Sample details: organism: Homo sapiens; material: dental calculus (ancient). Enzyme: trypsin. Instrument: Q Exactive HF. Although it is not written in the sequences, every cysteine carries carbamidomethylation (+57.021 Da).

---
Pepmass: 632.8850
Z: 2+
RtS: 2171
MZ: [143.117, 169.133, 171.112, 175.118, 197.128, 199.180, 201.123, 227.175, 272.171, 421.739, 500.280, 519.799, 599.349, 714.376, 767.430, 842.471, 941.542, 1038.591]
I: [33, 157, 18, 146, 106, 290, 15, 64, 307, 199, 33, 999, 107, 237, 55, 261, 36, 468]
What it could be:
1) ILPVKDVVEPR (0.99)
Modifications: none
Matched intensity: 97%
Cleavages seen: 8 of 10
Precursor neutral mass: 1263.755 Da
Interpreted peaks: 169.133 (int(PV-CO)), 175.118 (y1+), 197.128 (int(PV)), 199.180 (a2+), 227.175 (b2+), 272.171 (y2+), 421.739 (y7++), 500.280 (y4+), 519.799 (y9++), 599.349 (y5+), 714.376 (y6+), 842.471 (y7+), 941.542 (y8+), 1038.591 (y9+)